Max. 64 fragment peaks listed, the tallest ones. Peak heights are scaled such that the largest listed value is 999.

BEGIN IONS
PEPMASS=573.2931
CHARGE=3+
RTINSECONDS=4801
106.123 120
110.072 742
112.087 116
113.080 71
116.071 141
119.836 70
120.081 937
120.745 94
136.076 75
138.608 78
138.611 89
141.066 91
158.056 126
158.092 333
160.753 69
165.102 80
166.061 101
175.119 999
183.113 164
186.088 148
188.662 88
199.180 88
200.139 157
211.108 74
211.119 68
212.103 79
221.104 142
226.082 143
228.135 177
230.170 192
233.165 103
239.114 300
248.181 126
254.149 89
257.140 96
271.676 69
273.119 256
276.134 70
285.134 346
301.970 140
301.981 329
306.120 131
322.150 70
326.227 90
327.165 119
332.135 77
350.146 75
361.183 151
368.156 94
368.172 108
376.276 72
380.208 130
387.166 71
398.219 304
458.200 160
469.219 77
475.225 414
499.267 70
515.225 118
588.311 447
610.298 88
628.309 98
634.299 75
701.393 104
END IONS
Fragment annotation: 175.12 (y(1)) | 361.18 (y(3)) | 475.23 (y(4)) | 588.31 (y(5)) | 701.39 (y(6)) | 398.22 (b(3)) | 499.27 (b(4)) | 628.31 (b(5)) | 158.09 (y(1)-NH3) | 273.12 (y(2)-NH3) | 458.20 (y(4)-NH3) | 380.21 (b(3)-H2O) | 233.17 (a(2)) | 186.09 (NA internal) | 200.14 (NL-CO internal) | 211.12 (HT-CO internal) | 221.10 (HT-H2O internal) | 228.14 (NL internal) | 239.11 (HT internal) | 257.14 (FH-CO internal) | 276.13 (FQ internal) | 285.13 (FH internal) | 350.15 (HTE-H2O internal) | 368.16 (HTE internal) | 515.23 (FHTE internal) | 110.07 (imm. H) | 112.09 (imm. R-NH3) | 120.08 (imm. F)
Leading candidate: IFHTEFQNLLNADR, probability 0.99
Chemical formula: C77H116N22O23
Calculated mass: 1716.8584 Da
Precursor mass error: -0.5 ppm
Explained intensity: 66%
Observed mass: 1716.857 Da

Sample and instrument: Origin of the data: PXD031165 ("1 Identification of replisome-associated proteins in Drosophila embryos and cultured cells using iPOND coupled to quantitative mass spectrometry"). The analysed material came from Drosophila melanogaster. iPOND (isolation of proteins on nascent DNA) coupled to TMT quantitative proteomics was used to identify replication fork-associated proteins in post-MZT Drosophila embryos and cultured S2 cells. EdU pulse-labelled samples were compared with thymidine chase controls across biological replicates multiplexed in one TMT experiment per system. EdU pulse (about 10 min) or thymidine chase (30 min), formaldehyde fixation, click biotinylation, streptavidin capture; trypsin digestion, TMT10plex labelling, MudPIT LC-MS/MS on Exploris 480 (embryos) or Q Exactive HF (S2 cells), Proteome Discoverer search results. The proteins had been digested by trypsin. Fragmentation | HCD.